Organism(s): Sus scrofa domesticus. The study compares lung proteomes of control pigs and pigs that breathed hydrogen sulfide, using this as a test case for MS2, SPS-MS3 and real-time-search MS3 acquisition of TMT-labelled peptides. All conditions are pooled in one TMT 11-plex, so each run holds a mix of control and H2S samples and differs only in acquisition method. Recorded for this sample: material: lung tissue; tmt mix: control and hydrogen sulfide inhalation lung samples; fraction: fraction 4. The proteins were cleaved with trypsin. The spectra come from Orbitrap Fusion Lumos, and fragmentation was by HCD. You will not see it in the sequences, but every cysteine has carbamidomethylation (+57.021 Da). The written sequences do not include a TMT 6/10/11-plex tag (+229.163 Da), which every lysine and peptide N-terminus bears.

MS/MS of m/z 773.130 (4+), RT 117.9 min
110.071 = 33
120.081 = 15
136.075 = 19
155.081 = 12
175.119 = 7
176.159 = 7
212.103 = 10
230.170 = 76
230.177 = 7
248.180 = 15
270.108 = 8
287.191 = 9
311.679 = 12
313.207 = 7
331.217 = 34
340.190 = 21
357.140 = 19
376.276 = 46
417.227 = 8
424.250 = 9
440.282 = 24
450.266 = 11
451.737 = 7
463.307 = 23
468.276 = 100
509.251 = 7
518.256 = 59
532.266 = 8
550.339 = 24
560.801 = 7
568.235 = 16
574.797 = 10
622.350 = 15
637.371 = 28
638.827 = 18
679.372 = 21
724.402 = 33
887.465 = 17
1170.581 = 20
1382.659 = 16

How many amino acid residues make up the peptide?
Its length is 26 residues.

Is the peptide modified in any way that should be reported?
No modifications to list.

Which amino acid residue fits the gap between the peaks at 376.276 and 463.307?
The separation is 87.031, consistent with serine (S) at residue mass 87.032.

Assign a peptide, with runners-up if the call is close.
THPGGPGSDLAGFFHPDGPEYSSSSK, 0.99

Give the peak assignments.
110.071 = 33 immonium H
120.081 = 15 immonium F
136.075 = 19 immonium Y
155.081 = 12 internal PG
175.119 = 7 ?
176.159 = 7 ?
212.103 = 10 internal PGG
230.170 = 76 whole tag
230.177 = 7 ?
248.180 = 15 ?
270.108 = 8 internal PDG
287.191 = 9 ?
311.679 = 12 b4(2+)
313.207 = 7 ?
331.217 = 34 b1
340.190 = 21 b5(2+)
357.140 = 19 internal PGSD
376.276 = 46 y1
417.227 = 8 b7(2+)
424.250 = 9 ?
440.282 = 24 a2
450.266 = 11 b2-H2O
451.737 = 7 b8-H2O(2+)
463.307 = 23 y2
468.276 = 100 b2
509.251 = 7 b9-H2O(2+)
518.256 = 59 b9(2+)
532.266 = 8 ?
550.339 = 24 y3
560.801 = 7 ?
568.235 = 16 ?
574.797 = 10 b10(2+)
622.350 = 15 b4
637.371 = 28 y4
638.827 = 18 b12(2+)
679.372 = 21 b5
724.402 = 33 y5
887.465 = 17 y6
1170.581 = 20 y9
1382.659 = 16 y11

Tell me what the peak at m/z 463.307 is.
Peak at m/z 463.307, assigned y2: the last 2 residues (SK), charge 1+.